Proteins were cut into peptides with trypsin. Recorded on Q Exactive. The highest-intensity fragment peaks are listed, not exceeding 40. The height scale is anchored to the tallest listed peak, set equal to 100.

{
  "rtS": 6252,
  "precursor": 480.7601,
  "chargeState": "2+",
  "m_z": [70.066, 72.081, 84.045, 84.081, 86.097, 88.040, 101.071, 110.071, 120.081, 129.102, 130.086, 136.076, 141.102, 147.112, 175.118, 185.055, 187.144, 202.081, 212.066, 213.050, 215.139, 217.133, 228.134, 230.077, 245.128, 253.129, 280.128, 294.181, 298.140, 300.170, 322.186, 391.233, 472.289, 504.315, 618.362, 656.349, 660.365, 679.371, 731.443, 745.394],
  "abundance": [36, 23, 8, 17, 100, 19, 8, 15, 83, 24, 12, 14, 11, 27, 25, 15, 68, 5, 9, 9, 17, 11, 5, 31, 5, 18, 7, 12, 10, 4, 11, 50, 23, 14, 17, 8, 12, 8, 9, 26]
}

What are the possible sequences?
DNINLPFK
Estimated confidence: secure, 99%

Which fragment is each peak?
147.112 y1
294.181 y2
391.233 y3
504.315 y4
618.362 y5
731.443 y6
230.077 b2
129.102 y1-H2O
130.086 y1-NH3
212.066 b2-H2O
213.050 b2-NH3
88.040 a1
202.081 a2
217.133 int(PF-CO)
228.134 int(NI)
245.128 int(PF)
70.066 imm. P
84.081 imm. K-NH3
86.097 imm. L/I
120.081 imm. F

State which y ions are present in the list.
y1, y2, y3, y4, y5 and y6.

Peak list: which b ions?
b2.